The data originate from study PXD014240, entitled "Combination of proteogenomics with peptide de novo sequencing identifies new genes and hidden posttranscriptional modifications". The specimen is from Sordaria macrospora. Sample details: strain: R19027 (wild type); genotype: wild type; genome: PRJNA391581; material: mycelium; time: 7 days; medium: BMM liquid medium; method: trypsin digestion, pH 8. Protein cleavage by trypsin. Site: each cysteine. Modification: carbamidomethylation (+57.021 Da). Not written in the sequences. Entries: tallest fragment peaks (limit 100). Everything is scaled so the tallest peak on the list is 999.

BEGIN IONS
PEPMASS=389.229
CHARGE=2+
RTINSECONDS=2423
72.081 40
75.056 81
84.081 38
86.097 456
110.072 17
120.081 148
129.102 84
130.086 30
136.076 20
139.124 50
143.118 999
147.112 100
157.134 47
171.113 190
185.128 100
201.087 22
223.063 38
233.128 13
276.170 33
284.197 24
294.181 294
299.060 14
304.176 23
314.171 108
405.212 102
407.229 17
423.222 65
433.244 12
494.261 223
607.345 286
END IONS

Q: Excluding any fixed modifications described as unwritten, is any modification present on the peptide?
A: Modifications to report: none.

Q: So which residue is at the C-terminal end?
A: Lysine (K).

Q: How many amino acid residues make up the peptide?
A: Residues: 7.

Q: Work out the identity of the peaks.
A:
y1: 147.112
y2: 294.181
y3: 423.222
y4: 494.261
y5: 607.345
y5++: 304.176
b2: 171.113
b3: 284.197
y1-H2O: 129.102
y1-NH3: 130.086
y2-H2O: 276.170
y3-H2O: 405.212
a2: 143.118
int(LA-CO): 157.134
int(LA): 185.128
int(AE): 201.087
int(LAE): 314.171
Imm-K-NH3: 84.081
Imm-L/I: 86.097
Imm-F: 120.081

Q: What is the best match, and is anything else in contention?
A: GILAEFK, 99%